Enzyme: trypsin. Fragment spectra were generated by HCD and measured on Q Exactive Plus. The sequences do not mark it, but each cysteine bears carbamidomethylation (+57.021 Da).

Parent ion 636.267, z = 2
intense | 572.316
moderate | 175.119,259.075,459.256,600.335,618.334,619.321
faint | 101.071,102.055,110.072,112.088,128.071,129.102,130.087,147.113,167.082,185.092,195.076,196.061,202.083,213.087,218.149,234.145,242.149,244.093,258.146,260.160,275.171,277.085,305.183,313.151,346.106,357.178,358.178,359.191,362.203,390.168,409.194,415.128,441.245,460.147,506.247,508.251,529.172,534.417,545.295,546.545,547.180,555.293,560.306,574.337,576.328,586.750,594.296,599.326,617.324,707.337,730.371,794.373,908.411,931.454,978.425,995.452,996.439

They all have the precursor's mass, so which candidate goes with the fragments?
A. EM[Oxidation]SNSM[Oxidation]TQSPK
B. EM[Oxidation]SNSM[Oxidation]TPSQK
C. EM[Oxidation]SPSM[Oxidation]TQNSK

EM[Oxidation]SNSM[Oxidation]TPSQK, option B. Counting the matched b and y ions gives 8 for A, 10 for B and 5 for C.

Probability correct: 99%
Identified fragments:
101.071 Q immonium
102.055 a1
129.102 y1-H2O
130.087 y1-NH3
147.113 y1
213.087 b2-CH4SO
258.146 y2-NH3
259.075 b2-H2O
275.171 y2
277.085 b2
313.151 int PSQ
346.106 b3-H2O
362.203 y3
441.245 y4-H2O
459.256 y4
460.147 b4-H2O
547.180 b5-H2O
560.306 y5
707.337 y6
730.371 y7-CH4SO
794.373 y7
908.411 y8
931.454 y9-CH4SO
978.425 y9-NH3
995.452 y9